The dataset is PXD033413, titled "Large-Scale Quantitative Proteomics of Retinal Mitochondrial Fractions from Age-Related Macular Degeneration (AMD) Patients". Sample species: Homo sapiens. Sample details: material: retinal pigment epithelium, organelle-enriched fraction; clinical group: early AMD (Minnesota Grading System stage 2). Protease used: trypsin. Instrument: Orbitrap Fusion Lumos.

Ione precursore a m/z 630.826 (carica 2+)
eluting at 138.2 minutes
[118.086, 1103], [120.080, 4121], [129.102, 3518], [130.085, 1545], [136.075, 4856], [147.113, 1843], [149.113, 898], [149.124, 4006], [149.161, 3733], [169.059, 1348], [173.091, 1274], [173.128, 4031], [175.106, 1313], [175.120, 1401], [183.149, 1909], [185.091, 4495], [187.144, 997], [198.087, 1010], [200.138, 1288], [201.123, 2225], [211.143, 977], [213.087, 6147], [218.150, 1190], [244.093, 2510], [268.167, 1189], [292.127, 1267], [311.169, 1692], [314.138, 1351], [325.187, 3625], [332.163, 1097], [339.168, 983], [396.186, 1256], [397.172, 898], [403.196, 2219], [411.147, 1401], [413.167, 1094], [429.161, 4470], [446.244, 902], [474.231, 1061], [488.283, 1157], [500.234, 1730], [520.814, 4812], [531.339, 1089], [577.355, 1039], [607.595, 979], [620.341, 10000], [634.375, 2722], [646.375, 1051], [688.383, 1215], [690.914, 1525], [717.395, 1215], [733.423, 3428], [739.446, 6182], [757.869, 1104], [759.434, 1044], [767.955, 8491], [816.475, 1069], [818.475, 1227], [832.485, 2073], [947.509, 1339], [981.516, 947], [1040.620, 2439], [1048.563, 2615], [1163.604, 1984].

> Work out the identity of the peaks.
y(1)+ +K at 147.113, y(2)+ +A at 218.150, y(6)+ at 620.341, y(7)+ +L at 733.423, y(8)+ +V at 832.485, y(9)+ +D at 947.509, y(10)+ +T at 1048.563, y(11)+ +D at 1163.604, b(2)+ +PD at 213.087, b(3)+ +T at 314.138, b(4)+ +D at 429.161, y(1)-H2O+ at 129.102, y(1)-NH3+ at 130.085, y(2)-H2O+ at 200.138, y(2)-NH3+ at 201.123, b(4)-H2O+ at 411.147, a(2)+ at 185.091, int(PSFA) at 403.196, int(PSFAA) at 474.231, imm. F at 120.080

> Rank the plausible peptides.
#1 PDTDVLPSFAAK, almost certain, 99%

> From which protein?
Long-chain-fatty-acid--CoA ligase 5 (ACSL5, Q9ULC5), residues 588 to 599.

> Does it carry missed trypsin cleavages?
Missed cleavages: none.

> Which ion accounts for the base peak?
The signal at m/z 620.341 corresponds to y(6)+, namely the last 6 residues (PSFAAK), charge 1+.